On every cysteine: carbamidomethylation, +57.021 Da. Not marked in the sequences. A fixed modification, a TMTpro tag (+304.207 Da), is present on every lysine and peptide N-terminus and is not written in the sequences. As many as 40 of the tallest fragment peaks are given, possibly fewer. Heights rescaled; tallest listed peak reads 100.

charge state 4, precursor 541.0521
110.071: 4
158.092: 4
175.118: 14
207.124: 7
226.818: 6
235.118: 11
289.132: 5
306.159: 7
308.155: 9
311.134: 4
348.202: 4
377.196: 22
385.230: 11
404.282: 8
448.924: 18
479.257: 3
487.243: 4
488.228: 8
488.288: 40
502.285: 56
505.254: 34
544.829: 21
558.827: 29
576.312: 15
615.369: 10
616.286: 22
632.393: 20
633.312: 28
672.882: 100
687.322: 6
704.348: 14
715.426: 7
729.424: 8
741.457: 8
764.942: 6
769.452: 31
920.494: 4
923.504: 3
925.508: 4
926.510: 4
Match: VVEHPHILDIAQQAMR [0.99]
Mods: only the fixed ones; Calculated mass: 2160.1798 Da; Error: -0.2 ppm; Bond coverage: 13 of 15; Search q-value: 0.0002
Labelled peaks: [(175.118, "y1"), (306.159, "y2"), (377.196, "y3"), (505.254, "y4"), (633.312, "y5"), (704.348, "y6"), (404.282, "b1"), (632.393, "b3"), (769.452, "b4"), (385.230, "b4^2+"), (502.285, "b6^2+"), (558.827, "b7^2+"), (615.369, "b8^2+"), (672.882, "b9^2+"), (448.924, "b9^3+"), (729.424, "b10^2+"), (764.942, "b11^2+"), (158.092, "y1-NH3"), (289.132, "y2-NH3"), (487.243, "y4-H2O"), (488.228, "y4-NH3"), (616.286, "y5-NH3"), (687.322, "y6-NH3"), (741.457, "a4"), (207.124, "int. HP-CO"), (235.118, "int. HP"), (348.202, "int. PHI"), (479.257, "int. HILD"), (576.312, "int. PHILD"), (110.071, "immonium H")]

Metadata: Protein cleavage by trypsin. The data come from Orbitrap Fusion Lumos.